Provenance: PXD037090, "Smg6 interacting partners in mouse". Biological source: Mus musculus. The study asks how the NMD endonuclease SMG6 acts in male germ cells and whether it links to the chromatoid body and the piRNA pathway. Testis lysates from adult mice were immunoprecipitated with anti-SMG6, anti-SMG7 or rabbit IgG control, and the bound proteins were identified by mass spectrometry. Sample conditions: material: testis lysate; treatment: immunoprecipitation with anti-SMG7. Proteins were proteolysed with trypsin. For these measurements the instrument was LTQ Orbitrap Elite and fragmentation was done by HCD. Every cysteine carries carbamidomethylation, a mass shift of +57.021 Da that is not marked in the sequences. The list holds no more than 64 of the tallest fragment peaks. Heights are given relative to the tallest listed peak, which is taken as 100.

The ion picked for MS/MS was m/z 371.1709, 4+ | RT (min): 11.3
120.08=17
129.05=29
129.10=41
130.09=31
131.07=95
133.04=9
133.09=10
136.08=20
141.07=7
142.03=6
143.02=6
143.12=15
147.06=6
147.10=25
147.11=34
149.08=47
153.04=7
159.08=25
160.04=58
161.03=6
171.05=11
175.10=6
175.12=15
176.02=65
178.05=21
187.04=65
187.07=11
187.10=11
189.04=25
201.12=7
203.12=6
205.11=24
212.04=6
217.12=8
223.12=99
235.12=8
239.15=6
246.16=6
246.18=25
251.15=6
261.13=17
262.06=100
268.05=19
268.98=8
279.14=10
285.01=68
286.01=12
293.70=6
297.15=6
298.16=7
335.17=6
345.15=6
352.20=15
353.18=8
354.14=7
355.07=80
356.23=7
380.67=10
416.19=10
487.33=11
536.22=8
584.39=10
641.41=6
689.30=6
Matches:
  DADLHHAACNMVK, probability 0.90
Modifications: only the fixed ones
Error: -0.4 ppm
Matched intensity: 15%
Bond coverage: 6 of 12
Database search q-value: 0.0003
Protein's organism: Mus musculus
Neutral mass: 1480.654 Da
Residues the ladder does not order: D1-A2, D3-H6, C9-M11
Annotated peaks:
120.08=17 unassigned
129.05=29 unassigned
129.10=41 y1-H2O+
130.09=31 y1-NH3+
131.07=95 unassigned
133.04=9 C(cam) immonium
133.09=10 unassigned
136.08=20 unassigned
141.07=7 unassigned
142.03=6 unassigned
143.02=6 unassigned
143.12=15 unassigned
147.06=6 unassigned
147.10=25 unassigned
147.11=34 y1+
149.08=47 unassigned
153.04=7 unassigned
159.08=25 a2+
160.04=58 unassigned
161.03=6 unassigned
171.05=11 unassigned
175.10=6 unassigned
175.12=15 unassigned
176.02=65 unassigned
178.05=21 unassigned
187.04=65 unassigned
187.07=11 b2+
187.10=11 unassigned
189.04=25 unassigned
201.12=7 unassigned
203.12=6 unassigned
205.11=24 unassigned
212.04=6 unassigned
217.12=8 unassigned
223.12=99 unassigned
235.12=8 unassigned
239.15=6 unassigned
246.16=6 unassigned
246.18=25 y2+
251.15=6 unassigned
261.13=17 unassigned
262.06=100 unassigned
268.05=19 unassigned
268.98=8 unassigned
279.14=10 unassigned
285.01=68 unassigned
286.01=12 unassigned
293.70=6 unassigned
297.15=6 unassigned
298.16=7 unassigned
335.17=6 unassigned
345.15=6 b6++
352.20=15 unassigned
353.18=8 unassigned
354.14=7 unassigned
355.07=80 unassigned
356.23=7 unassigned
380.67=10 b7++
416.19=10 b8++
487.33=11 unassigned
536.22=8 unassigned
584.39=10 unassigned
641.41=6 unassigned
689.30=6 b6+